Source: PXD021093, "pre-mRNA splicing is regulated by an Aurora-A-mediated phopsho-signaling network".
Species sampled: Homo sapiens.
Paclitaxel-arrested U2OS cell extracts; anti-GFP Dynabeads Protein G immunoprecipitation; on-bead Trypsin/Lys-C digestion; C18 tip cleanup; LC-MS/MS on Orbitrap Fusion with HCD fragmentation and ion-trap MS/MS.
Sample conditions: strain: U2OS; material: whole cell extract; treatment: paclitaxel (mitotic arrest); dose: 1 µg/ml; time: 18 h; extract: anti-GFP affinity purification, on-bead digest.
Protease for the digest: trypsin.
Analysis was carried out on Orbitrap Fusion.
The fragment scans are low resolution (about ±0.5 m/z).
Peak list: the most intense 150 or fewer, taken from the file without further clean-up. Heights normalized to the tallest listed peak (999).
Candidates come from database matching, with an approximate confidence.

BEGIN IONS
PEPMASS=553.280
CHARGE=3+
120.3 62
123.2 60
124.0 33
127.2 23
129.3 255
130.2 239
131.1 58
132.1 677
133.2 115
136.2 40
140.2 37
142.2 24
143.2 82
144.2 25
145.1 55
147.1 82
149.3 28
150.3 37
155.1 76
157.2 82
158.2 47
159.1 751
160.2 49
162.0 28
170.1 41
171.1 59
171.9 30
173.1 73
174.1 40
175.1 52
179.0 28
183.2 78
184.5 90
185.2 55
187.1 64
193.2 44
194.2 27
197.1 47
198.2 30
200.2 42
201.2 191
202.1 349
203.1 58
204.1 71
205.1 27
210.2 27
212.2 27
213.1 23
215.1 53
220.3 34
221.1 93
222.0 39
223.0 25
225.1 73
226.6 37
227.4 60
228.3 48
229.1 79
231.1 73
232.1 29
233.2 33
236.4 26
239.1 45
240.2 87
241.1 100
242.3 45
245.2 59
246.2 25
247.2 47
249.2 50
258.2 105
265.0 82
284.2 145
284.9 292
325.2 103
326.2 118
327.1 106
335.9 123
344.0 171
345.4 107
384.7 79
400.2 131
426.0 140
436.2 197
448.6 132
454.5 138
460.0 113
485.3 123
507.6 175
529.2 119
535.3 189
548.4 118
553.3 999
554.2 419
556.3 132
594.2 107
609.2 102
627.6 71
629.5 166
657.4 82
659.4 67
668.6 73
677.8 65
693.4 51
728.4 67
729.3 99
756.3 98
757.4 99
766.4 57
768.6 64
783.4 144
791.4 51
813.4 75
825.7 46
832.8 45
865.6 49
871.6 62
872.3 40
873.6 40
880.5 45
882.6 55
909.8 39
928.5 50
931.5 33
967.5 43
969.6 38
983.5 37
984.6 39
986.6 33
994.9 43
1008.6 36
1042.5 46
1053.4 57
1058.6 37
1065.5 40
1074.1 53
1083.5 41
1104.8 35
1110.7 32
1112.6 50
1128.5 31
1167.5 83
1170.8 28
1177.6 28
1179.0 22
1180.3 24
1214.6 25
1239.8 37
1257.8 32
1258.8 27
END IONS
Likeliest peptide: M(+15.99)HDEKVDLWSLGVL - highly likely
Elemental formula: C74H116N18O23S
Theoretical neutral mass: 1656.8181 Da
Intensity explained: 21%
Bond coverage: 9 of 13
Taxon: Homo sapiens
Measured neutral mass: 1656.818 Da
Cleavage: one end was not made by the enzyme
Ions assigned:
m/z 132.1: y1
m/z 231.1: y2
m/z 284.9: b2
m/z 143.2: b2^2+
m/z 400.2: b3
m/z 529.2: b4
m/z 265.0: b4^2+
m/z 657.4: b5
m/z 756.3: b6
m/z 436.2: b7^2+
m/z 629.5: b10^2+
m/z 159.1: immonium W